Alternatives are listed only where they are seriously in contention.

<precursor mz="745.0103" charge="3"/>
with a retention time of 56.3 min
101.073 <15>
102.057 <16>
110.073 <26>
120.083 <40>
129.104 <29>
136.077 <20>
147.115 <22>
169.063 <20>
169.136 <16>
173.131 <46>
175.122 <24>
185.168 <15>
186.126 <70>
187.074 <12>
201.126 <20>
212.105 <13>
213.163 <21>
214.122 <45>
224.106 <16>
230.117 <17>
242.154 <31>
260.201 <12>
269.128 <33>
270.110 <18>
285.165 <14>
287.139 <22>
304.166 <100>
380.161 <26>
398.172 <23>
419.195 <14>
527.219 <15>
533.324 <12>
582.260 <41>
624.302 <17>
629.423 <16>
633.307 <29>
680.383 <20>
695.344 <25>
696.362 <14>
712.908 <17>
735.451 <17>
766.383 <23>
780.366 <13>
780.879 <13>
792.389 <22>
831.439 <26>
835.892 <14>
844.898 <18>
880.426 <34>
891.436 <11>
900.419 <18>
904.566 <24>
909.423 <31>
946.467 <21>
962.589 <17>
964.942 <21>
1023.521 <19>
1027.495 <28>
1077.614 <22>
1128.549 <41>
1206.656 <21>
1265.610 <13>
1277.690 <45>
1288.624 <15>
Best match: EGTQEEFFHTFNALYDER, probability 99%
Formula: C100H137N25O34; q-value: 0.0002
Fragment annotation: 101.07 imm(Q); 102.06 a1; 110.07 imm(H); 120.08 imm(F); 136.08 imm(Y); 169.06 b2-H2O; 175.12 y1; 187.07 b2; 212.11 internal TQ-H2O; 230.12 internal TQ; 270.11 b3-H2O; 287.14 y2-NH3; 304.17 y2; 398.17 b4-H2O; 419.20 y3; 527.22 b5-H2O; 582.26 y4; 624.30 y10-H2O++; 633.31 y10++; 695.34 y5; 766.38 y6; 835.89 y13-H2O++; 844.90 y13++; 880.43 y7; 900.42 y14-H2O++; 909.42 y14++; 964.94 y15-NH3++; 1027.50 y8; 1128.55 y9; 1265.61 y10
Probably mixed in: NVAEDGGIALFVGTK [z=2] - 147.12 y1; 214.12 b2; 735.45 y7; 1077.61 y11; 1206.66 y12; 1277.69 y13

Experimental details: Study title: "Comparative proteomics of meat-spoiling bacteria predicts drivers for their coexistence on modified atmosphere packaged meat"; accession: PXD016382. Sample conditions: material: bacterial cells; medium: meat simulation medium; time: exponential growth phase. Proteins were digested with trypsin. Instrument: Q Exactive HF-X; fragmentation: HCD.